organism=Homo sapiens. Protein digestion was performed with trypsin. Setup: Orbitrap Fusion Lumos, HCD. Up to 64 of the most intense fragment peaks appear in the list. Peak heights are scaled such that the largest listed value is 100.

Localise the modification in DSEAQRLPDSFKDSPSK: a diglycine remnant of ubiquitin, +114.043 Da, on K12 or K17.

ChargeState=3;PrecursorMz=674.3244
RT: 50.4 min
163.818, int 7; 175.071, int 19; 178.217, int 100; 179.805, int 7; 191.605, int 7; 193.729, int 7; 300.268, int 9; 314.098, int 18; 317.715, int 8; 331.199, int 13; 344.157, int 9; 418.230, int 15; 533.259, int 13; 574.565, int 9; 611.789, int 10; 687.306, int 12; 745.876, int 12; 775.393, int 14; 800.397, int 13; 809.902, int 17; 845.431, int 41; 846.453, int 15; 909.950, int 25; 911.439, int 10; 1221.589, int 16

For y(3) at 331.199, y(4) at 418.230 and y(5) at 533.259, K12 gives a match and placement on K17 gives none. The answer is K12, corresponding to DSEAQRLPDSFK[GG]DSPSK.

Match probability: 99%
Ions assigned: 175.07: a(2); 314.10: b(3)-H2O; 331.20: y(3); 344.16: b(6)++; 418.23: y(4); 533.26: y(5); 687.31: b(6); 745.88: y(12)++; 775.39: y(6); 800.40: b(7); 809.90: y(13)++; 845.43: y(14)++; 909.95: y(15)++; 1221.59: y(10)